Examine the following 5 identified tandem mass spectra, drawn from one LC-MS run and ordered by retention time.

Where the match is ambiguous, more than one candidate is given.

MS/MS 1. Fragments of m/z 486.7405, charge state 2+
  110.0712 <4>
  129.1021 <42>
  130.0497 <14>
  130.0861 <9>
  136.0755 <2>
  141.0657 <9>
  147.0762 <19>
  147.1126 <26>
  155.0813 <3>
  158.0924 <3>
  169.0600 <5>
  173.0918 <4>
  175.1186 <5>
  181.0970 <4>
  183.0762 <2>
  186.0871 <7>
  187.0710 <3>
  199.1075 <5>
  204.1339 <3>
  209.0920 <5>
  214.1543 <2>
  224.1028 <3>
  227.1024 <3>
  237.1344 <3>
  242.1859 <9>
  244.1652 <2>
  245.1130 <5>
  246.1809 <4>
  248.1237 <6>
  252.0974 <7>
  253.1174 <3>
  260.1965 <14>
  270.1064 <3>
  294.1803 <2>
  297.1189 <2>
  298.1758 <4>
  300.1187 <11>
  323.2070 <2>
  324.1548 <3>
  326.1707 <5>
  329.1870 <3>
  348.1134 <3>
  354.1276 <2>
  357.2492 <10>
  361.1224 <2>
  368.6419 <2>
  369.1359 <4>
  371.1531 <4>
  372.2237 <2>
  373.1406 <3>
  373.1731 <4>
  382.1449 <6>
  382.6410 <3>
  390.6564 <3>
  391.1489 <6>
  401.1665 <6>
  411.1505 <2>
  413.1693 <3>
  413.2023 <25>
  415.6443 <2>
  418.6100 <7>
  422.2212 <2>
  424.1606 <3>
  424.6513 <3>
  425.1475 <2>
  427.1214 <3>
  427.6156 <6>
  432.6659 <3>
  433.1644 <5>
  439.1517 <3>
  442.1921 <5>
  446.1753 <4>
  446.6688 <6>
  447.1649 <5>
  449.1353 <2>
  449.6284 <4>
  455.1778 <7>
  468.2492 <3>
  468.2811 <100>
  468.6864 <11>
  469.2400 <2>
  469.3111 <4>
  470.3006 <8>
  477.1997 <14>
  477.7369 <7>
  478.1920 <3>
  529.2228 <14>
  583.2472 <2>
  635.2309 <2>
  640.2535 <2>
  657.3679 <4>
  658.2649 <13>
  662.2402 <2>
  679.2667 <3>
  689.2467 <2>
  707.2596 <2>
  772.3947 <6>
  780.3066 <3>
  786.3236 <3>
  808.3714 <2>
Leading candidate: EADERPAGK - 0.90
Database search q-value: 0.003
Source protein: Myoferlin (MYOF, F1N3I4)
Position in protein: 1961-1969
Protein's organism: Bos taurus
Measured neutral mass: 971.466 Da
What each peak is: 147.1126 = y(1); 204.1339 = y(2); 372.2237 = y(4); 657.3679 = y(6); 329.1870 = y(6)++; 772.3947 = y(7); 422.2212 = y(8)++; 129.1021 = y(1)-H2O; 130.0861 = y(1)-NH3; 183.0762 = b(2)-H2O; 583.2472 = b(5)-H2O; 173.0918 = a(2); 477.7369 = precursor-H2O++

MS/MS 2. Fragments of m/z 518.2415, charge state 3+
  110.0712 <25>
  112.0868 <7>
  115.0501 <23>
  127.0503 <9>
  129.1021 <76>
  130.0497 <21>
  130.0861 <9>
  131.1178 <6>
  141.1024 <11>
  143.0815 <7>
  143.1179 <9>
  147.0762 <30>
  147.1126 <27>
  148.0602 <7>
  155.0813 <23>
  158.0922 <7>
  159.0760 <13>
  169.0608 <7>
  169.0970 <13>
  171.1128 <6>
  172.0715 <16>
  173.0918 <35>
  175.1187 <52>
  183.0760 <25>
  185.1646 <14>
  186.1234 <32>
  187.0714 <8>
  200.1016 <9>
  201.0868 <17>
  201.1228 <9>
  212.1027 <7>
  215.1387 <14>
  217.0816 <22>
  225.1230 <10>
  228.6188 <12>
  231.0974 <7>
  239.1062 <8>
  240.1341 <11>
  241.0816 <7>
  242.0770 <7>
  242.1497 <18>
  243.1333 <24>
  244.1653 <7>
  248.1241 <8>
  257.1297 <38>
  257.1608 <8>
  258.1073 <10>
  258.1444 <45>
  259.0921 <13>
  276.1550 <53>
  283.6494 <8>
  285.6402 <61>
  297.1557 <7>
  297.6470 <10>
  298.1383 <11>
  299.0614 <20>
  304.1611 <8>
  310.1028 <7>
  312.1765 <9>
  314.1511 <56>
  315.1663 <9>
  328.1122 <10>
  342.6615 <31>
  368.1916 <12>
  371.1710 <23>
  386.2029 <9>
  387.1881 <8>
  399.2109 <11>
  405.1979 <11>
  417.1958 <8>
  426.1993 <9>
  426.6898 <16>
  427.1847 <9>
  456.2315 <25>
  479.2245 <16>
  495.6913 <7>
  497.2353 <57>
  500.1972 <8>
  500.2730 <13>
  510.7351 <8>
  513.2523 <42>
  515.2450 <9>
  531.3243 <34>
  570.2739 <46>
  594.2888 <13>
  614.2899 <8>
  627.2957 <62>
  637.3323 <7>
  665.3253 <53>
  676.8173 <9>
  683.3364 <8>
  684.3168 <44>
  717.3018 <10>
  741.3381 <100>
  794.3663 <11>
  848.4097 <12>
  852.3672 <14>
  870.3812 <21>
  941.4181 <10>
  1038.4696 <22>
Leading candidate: EAGKEPAEGGGGGGSHR - 0.99
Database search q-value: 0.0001
Source protein: Vesicle amine transport 1 like (VAT1L, F6RA71)
Position in protein: 120-136
Protein's organism: Bos taurus
Measured neutral mass: 1551.703 Da
What each peak is: 175.1187 = y(1); 312.1765 = y(2); 399.2109 = y(3); 456.2315 = y(4); 228.6188 = y(4)++; 513.2523 = y(5); 257.1297 = y(5)++; 570.2739 = y(6); 285.6402 = y(6)++; 627.2957 = y(7); 314.1511 = y(7)++; 684.3168 = y(8); 342.6615 = y(8)++; 741.3381 = y(9); 371.1710 = y(9)++; 870.3812 = y(10); 941.4181 = y(11); 1038.4696 = y(12); 676.8173 = y(15)++; 201.0868 = b(2); 258.1073 = b(3); 386.2029 = b(4); 515.2450 = b(5); 683.3364 = b(7); 158.0922 = y(1)-NH3; 248.1241 = y(5)-H2O++; 427.1847 = y(10)-NH3++; 510.7351 = y(12)-H2O++; 183.0760 = b(2)-H2O; 368.1916 = b(4)-H2O; 497.2353 = b(5)-H2O; 594.2888 = b(6)-H2O; 297.6470 = b(6)-H2O++; 298.1383 = b(6)-NH3++; 665.3253 = b(7)-H2O; 794.3663 = b(8)-H2O; 852.3672 = b(9)-NH3; 426.1993 = b(9)-H2O++; 426.6898 = b(9)-NH3++; 173.0918 = a(2); 115.0501 = int GG; 141.1024 = int PA-CO; 159.0760 = int EG-CO; 169.0608 = int EG-H2O; 169.0970 = int PA; 172.0715 = int GGG; 186.1234 = int GK; 187.0714 = int EG; 240.1341 = int KE-H2O; 257.1608 = int AGK; 258.1444 = int KE; 297.1557 = int GKE-H2O; 315.1663 = int GKE; 110.0712 = Imm-H; 112.0868 = Imm-R-NH3

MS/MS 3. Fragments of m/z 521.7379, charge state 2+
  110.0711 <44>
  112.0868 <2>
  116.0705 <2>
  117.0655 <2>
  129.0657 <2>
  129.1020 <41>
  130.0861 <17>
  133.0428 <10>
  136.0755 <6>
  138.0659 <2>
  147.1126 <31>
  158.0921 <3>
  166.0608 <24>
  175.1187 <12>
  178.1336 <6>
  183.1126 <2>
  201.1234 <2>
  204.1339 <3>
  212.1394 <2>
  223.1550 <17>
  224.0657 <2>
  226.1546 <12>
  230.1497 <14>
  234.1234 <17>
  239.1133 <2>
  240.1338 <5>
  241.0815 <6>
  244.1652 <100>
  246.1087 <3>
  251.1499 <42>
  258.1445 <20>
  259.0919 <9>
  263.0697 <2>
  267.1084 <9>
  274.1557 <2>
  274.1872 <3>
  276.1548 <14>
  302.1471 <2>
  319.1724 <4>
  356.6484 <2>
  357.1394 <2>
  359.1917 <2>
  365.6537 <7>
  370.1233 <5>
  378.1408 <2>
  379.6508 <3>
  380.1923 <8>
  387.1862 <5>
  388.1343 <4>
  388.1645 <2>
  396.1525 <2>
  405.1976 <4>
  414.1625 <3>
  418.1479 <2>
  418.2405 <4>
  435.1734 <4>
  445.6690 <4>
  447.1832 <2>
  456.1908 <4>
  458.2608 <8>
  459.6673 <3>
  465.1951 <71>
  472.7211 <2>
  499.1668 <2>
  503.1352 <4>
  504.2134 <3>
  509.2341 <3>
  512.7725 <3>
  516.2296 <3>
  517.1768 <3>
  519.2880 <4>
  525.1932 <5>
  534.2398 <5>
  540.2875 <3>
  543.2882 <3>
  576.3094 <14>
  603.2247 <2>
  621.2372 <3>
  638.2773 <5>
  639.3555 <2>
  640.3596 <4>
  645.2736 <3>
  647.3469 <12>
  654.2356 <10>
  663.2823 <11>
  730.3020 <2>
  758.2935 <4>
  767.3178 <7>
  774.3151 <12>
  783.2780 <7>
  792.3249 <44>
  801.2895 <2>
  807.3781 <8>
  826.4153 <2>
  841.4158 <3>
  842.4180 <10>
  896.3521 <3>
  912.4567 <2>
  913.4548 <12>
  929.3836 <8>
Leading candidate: LHEEEEEK - 0.99
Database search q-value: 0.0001
Source protein: Calreticulin (CALR, P52193)
Position in protein: 367-374
Protein's organism: Bos taurus
Measured neutral mass: 1041.461 Da
What each peak is: 147.1126 = y(1); 276.1548 = y(2); 405.1976 = y(3); 534.2398 = y(4); 663.2823 = y(5); 792.3249 = y(6); 929.3836 = y(7); 465.1951 = y(7)++; 251.1499 = b(2); 380.1923 = b(3); 509.2341 = b(4); 638.2773 = b(5); 767.3178 = b(6); 129.1020 = y(1)-H2O; 130.0861 = y(1)-NH3; 258.1445 = y(2)-H2O; 387.1862 = y(3)-H2O; 516.2296 = y(4)-H2O; 645.2736 = y(5)-H2O; 774.3151 = y(6)-H2O; 456.1908 = y(7)-H2O++; 223.1550 = a(2); 239.1133 = int HE-CO; 241.0815 = int EE-H2O; 259.0919 = int EE; 267.1084 = int HE; 370.1233 = int EEE-H2O; 378.1408 = int HEE-H2O; 388.1343 = int EEE; 396.1525 = int HEE; 517.1768 = int EEEE; 525.1932 = int HEEE; 110.0711 = Imm-H
Probable co-eluting peptide: KASDVHEVR, 2+, precursor 520.78. Ions: 175.1187 = y(1); 274.1872 = y(2); 540.2875 = y(4); 639.3555 = y(5); 841.4158 = y(7); 912.4567 = y(8)

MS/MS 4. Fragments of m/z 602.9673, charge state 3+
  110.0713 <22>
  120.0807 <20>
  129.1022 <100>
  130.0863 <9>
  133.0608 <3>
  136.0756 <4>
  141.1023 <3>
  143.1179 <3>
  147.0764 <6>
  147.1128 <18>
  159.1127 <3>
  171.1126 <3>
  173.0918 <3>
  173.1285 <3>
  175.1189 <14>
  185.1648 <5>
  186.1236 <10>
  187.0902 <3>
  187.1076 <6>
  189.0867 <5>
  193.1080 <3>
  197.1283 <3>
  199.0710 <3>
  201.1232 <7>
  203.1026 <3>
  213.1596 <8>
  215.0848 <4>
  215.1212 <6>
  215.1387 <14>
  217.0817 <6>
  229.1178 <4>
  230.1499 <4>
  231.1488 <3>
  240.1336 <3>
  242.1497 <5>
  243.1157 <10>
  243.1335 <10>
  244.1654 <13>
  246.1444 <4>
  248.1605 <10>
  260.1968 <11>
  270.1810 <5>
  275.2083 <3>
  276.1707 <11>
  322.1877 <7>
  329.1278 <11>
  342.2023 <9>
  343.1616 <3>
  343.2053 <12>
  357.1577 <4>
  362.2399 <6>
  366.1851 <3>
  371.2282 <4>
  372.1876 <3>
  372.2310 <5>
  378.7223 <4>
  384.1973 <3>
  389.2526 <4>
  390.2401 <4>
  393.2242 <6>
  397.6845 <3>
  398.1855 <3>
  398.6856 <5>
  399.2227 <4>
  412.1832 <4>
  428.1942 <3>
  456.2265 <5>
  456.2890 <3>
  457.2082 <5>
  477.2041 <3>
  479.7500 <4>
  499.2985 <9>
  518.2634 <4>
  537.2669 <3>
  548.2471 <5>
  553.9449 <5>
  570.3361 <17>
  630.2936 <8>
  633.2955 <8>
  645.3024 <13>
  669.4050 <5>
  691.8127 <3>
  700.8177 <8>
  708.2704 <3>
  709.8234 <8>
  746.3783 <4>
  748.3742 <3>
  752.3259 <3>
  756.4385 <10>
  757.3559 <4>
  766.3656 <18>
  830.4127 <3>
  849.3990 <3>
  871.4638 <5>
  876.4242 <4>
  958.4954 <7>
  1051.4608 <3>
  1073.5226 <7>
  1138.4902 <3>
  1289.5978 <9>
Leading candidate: FKLESEDSDSVAHSKK - 0.99
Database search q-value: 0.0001
Source protein: Phosducin (PDC, P19632)
Position in protein: 32-47
Protein's organism: Bos taurus
Measured neutral mass: 1805.880 Da
What each peak is: 147.1128 = y(1); 275.2083 = y(2); 362.2399 = y(3); 499.2985 = y(4); 570.3361 = y(5); 669.4050 = y(6); 756.4385 = y(7); 378.7223 = y(7)++; 871.4638 = y(8); 958.4954 = y(9); 479.7500 = y(9)++; 1073.5226 = y(10); 537.2669 = y(10)++; 1289.5978 = y(12); 645.3024 = y(12)++; 709.8234 = y(13)++; 766.3656 = y(14)++; 830.4127 = y(15)++; 553.9449 = y(15)+++; 276.1707 = b(2); 389.2526 = b(3); 849.3990 = b(7); 1051.4608 = b(9); 1138.4902 = b(10); 129.1022 = y(1)-H2O; 130.0863 = y(1)-NH3; 700.8177 = y(13)-H2O++; 757.3559 = y(14)-H2O++; 372.2310 = b(3)-NH3; 186.1236 = b(3)-H2O++; 371.2282 = int KLE; 110.0713 = Imm-H; 120.0807 = Imm-F

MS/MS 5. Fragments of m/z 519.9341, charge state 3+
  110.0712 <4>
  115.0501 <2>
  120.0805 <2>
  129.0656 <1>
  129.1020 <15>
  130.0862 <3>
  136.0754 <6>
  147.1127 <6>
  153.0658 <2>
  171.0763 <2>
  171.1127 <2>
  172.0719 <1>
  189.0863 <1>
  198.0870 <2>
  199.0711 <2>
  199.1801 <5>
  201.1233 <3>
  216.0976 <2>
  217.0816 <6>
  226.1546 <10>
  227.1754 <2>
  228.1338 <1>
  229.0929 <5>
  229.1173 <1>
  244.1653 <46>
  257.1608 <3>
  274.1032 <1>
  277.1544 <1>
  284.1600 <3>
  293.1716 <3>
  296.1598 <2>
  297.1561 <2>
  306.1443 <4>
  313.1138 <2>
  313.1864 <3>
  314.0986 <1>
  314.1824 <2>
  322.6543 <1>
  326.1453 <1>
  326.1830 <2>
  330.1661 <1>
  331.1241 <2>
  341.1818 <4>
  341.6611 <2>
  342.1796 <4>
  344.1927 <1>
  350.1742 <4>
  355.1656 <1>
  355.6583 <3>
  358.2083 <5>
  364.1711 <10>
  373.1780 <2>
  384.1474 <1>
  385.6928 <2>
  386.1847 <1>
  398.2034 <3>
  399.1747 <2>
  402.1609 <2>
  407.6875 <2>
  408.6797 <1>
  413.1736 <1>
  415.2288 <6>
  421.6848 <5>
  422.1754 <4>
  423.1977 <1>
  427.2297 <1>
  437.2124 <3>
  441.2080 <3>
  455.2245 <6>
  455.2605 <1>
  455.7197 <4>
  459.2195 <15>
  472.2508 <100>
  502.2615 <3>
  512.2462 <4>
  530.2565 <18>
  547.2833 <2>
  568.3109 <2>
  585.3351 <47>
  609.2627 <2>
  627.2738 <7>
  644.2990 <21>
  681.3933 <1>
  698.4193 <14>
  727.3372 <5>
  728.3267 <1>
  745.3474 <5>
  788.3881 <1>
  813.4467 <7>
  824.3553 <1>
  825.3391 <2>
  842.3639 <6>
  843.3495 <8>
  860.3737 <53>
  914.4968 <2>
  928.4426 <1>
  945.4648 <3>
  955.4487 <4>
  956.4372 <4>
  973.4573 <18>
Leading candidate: KGASDANTDLIGGNPK - 0.99
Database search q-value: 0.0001
Source protein: Monocarboxylate transporter 1 (SLC16A1, Q3MHW6)
Position in protein: 224-239
Protein's organism: Bos taurus
Measured neutral mass: 1556.780 Da
What each peak is: 147.1127 = y(1); 244.1653 = y(2); 358.2083 = y(3); 415.2288 = y(4); 472.2508 = y(5); 585.3351 = y(6); 293.1716 = y(6)++; 698.4193 = y(7); 813.4467 = y(8); 914.4968 = y(9); 257.1608 = b(3); 344.1927 = b(4); 459.2195 = b(5); 530.2565 = b(6); 644.2990 = b(7); 322.6543 = b(7)++; 745.3474 = b(8); 373.1780 = b(8)++; 860.3737 = b(9); 973.4573 = b(10); 129.1020 = y(1)-H2O; 130.0862 = y(1)-NH3; 226.1546 = y(2)-H2O; 341.1818 = y(3)-NH3; 398.2034 = y(4)-NH3; 455.2245 = y(5)-NH3; 568.3109 = y(6)-NH3; 681.3933 = y(7)-NH3; 120.0805 = b(3)-H2O++; 326.1830 = b(4)-H2O; 441.2080 = b(5)-H2O; 512.2462 = b(6)-H2O; 627.2738 = b(7)-NH3; 727.3372 = b(8)-H2O; 728.3267 = b(8)-NH3; 364.1711 = b(8)-H2O++; 842.3639 = b(9)-H2O; 843.3495 = b(9)-NH3; 421.6848 = b(9)-H2O++; 422.1754 = b(9)-NH3++; 955.4487 = b(10)-H2O; 956.4372 = b(10)-NH3; 502.2615 = a(6); 945.4648 = a(10); 115.0501 = int GG; 129.0656 = int GA; 171.1127 = int IG; 172.0719 = int GN; 189.0863 = int TD-CO; 198.0870 = int NT-H2O; 199.0711 = int TD-H2O; 199.1801 = int LI-CO; 201.1233 = int DL-CO; 216.0976 = int NT; 217.0816 = int TD; 227.1754 = int LI; 228.1338 = int IGG; 229.0929 = int GGN; 229.1173 = int DL; 274.1032 = int ASD; 313.1138 = int NTD-H2O; 326.1453 = int GGNP; 330.1661 = int TDL; 331.1241 = int NTD; 342.1796 = int IGGN; 402.1609 = int DANT

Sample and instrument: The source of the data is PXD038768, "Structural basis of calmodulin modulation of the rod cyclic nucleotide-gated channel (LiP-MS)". Material from Bos taurus was analysed. Rod outer segments in LiP buffer, calmodulin titration, 5 min proteinase K or water, boiled, deoxycholate, TCEP/iodoacetamide, trypsin/Lys-C, C18 cleanup; Easy-nLC 1200 C18 120 min gradient, Orbitrap Exploris 480, 41-window DIA; pooled DDA for library. Sample details: material: rod outer segment membranes. Enzymatic digestion was performed using trypsin. MS instrument: Orbitrap Exploris 480 | fragmentation: HCD.